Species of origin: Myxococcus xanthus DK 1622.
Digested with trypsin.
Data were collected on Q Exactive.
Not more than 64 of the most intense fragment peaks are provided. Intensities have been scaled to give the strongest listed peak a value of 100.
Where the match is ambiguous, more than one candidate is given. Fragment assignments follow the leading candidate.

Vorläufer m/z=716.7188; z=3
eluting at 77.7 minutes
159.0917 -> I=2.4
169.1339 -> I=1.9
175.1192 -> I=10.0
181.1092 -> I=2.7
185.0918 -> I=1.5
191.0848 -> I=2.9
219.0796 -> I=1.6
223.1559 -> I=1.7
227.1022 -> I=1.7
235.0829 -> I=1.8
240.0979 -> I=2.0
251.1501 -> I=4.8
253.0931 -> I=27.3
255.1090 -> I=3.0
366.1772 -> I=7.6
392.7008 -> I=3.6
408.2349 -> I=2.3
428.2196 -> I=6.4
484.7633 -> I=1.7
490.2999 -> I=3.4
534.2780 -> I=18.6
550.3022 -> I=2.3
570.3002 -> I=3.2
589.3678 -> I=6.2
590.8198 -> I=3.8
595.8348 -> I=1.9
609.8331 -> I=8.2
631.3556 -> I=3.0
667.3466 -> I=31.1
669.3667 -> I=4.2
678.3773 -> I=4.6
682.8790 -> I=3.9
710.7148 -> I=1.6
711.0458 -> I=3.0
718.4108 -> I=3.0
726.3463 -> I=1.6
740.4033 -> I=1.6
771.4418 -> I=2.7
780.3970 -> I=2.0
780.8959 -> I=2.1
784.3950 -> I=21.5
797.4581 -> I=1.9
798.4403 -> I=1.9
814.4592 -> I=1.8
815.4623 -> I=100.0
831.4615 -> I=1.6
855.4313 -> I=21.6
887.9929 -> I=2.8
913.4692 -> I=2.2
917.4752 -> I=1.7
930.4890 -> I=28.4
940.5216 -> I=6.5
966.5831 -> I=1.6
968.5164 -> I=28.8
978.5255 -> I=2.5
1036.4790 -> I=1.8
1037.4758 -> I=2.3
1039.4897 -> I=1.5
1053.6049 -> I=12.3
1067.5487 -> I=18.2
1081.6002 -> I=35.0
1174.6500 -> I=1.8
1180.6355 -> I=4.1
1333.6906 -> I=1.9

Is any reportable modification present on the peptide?
None.

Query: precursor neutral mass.
That works out to 2147.135 Da: (m/z − 1.00728) × 3.

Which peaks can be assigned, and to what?
y1 +R	175.12
y4 +TTL	490.30
y5 +V	589.37
y6 +E	718.41
y7 +P	815.46
y7^2	408.23
y8 +D	930.49
y9 +H	1067.55
y9^2	534.28
y10 +L	1180.64
y10^2	590.82
y12^2 +AL	682.88
y18^3	678.38
b5	570.30
b6 +V	669.37
b7 +D	784.40
b7^2	392.70
b8 +A	855.43
b8^2	428.22
b9 +L	968.52
b9^2	484.76
b10 +L	1081.60
b11^2 +H	609.83
b12 +D	1333.69
b12^2	667.35
b14^2 +PE	780.40
y7-H2O	797.46
y7-NH3	798.44
y8-NH3	913.47
b2-NH3	255.11
a9	940.52
a10	1053.60
parent-H2O^3	710.71
parent-NH3^3	711.05
int LH-CO	223.16
int PE	227.10
int LH	251.15
int HD	253.09
int LHD	366.18
b14^2+i	780.90

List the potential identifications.
DRLNAVDALLHDPEVTTLR
How sure: 99%
Next best: none found